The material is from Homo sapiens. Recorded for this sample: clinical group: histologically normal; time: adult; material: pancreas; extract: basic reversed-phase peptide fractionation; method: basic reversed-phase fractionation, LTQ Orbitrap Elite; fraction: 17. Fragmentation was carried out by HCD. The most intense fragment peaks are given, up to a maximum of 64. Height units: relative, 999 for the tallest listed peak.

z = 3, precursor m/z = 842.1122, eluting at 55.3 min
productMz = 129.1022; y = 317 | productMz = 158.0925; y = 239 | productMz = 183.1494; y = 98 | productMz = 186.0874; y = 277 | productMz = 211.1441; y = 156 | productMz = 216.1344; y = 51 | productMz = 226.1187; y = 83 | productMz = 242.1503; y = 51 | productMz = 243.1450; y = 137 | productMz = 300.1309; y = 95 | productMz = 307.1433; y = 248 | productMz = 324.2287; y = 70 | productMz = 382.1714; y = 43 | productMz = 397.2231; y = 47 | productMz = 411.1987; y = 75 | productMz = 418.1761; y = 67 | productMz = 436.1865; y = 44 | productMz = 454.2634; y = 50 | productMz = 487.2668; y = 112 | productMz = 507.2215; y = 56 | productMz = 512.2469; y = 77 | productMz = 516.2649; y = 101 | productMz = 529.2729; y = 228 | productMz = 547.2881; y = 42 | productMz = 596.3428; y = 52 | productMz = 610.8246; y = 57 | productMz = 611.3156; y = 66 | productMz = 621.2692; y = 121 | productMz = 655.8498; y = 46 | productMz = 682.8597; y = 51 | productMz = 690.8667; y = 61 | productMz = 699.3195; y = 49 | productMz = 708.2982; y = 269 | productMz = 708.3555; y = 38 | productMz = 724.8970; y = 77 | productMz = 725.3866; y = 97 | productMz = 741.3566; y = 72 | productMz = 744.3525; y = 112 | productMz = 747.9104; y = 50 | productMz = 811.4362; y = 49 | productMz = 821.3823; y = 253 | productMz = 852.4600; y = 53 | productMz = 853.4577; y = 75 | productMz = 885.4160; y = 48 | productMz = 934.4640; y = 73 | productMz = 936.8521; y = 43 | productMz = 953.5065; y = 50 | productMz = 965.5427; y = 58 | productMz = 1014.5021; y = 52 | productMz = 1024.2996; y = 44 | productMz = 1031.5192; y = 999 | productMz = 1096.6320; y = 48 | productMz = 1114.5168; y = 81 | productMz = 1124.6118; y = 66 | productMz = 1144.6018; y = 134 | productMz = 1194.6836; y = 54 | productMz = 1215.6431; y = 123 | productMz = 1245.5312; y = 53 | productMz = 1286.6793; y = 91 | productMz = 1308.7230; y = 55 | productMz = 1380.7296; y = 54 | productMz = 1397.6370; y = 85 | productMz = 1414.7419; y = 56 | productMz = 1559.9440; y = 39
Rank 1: NANKTPDKLQQAALPLLSNAEC[Carbamidomethyl]K
Est. probability: 99%
Chemical formula: C107H182N32O36S
Monoisotopic mass: 2523.3115 Da
Error: +1.3 ppm
Intensity explained: 74%
Bonds covered: 16 of 22
Observed mass: 2523.315 Da
Order not fixed by the main ion series: N1-A2, K4-T5, P6-D7, K8-Q10, C22-K23
Assignments: 129.1022 (y1-H2O), 158.0925 (a2), 183.1494 (internal LP-CO), 186.0874 (b2), 211.1441 (internal LP), 242.1503 (internal LQ), 243.1450 (internal NK), 300.1309 (b3), 307.1433 (y2), 324.2287 (internal LPL), 411.1987 (y7++), 418.1761 (y3-H2O), 436.1865 (y3), 454.2634 (internal PDKL), 507.2215 (y4), 512.2469 (b5-NH3), 516.2649 (y9++), 529.2729 (b5), 547.2881 (b10-NH3++), 596.3428 (internal PLLSNA), 610.8246 (b11-H2O++), 611.3156 (b11-NH3++), 621.2692 (y5), 690.8667 (b13++), 708.2982 (y6), 741.3566 (b7), 821.3823 (y7), 934.4640 (y8), 1014.5021 (y9-NH3), 1031.5192 (y9), 1144.6018 (y10), 1215.6431 (y11), 1286.6793 (y12), 1380.7296 (b13), 1414.7419 (y13)